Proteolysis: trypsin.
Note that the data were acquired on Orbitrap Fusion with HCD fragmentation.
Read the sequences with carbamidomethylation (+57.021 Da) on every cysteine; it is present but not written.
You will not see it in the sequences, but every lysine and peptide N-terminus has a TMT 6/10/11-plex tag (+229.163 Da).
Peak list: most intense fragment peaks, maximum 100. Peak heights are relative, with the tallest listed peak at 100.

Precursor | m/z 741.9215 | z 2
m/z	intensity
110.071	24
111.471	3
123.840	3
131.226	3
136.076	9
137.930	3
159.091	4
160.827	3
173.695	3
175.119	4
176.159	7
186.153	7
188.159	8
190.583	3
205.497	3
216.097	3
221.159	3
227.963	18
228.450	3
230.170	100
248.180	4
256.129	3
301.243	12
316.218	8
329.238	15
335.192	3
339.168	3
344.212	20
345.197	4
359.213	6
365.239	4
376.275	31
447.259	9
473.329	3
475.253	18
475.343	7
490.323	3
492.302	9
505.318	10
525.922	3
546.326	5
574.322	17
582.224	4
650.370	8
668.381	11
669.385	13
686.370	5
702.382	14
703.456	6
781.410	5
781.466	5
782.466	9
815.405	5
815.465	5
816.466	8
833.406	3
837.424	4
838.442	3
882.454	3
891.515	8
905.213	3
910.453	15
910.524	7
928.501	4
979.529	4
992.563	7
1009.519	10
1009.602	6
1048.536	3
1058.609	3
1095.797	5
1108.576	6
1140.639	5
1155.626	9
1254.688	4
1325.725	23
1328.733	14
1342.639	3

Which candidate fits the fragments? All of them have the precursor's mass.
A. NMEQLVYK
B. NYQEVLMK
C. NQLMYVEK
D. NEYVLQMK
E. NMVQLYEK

Option E: NMVQLYEK. b and y ions with a match: 3 for A, 2 for B, 3 for C, 2 for D and 9 for E.

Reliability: near certain
Fragment matches: 136.076 (imm(Y)), 230.170 (cleaved tag), 316.218 (a1), 344.212 (b1), 376.275 (y1), 447.259 (a2), 475.253 (b2), 505.318 (y2), 546.326 (a3), 574.322 (b3), 650.370 (y3-18), 668.381 (y3), 702.382 (b4), 781.466 (y4), 815.465 (b5), 891.515 (y5-18)